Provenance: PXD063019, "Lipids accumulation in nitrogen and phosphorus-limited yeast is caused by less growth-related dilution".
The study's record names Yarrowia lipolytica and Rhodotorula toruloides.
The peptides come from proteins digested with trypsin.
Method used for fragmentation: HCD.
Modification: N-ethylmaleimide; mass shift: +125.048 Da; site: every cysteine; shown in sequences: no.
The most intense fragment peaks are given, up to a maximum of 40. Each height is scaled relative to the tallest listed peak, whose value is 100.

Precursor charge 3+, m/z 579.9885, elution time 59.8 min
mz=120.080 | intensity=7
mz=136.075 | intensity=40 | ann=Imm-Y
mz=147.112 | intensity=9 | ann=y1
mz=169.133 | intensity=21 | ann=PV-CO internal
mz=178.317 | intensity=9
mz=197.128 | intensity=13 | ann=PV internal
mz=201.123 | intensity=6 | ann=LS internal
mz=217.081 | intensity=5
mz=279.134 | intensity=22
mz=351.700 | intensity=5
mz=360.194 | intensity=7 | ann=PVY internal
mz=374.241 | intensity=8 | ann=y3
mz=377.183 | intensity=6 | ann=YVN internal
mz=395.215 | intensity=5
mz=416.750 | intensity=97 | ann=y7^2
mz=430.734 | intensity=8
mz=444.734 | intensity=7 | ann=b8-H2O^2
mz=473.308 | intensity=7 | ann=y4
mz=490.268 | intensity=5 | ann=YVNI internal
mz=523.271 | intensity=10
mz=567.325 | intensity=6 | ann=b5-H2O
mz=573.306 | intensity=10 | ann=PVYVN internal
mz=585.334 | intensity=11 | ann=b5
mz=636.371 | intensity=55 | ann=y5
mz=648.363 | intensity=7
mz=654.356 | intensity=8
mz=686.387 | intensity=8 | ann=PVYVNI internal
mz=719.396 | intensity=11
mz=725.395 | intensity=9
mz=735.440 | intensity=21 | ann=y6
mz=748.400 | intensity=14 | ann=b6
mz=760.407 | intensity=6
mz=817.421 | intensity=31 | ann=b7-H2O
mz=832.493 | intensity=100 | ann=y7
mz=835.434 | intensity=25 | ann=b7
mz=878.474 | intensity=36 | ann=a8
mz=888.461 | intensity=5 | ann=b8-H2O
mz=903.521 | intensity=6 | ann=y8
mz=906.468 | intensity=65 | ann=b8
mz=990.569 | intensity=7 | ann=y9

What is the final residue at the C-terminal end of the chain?
Lysine (K).

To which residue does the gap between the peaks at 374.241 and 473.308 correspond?
Taking the difference yields 99.067, in agreement with valine (V), residue mass 99.068.

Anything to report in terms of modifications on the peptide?
No modifications to list.

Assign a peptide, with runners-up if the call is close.
LRDLSYSAPVYVNIK
Reliability: 99%

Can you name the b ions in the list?
b5, b6, b7 and b8.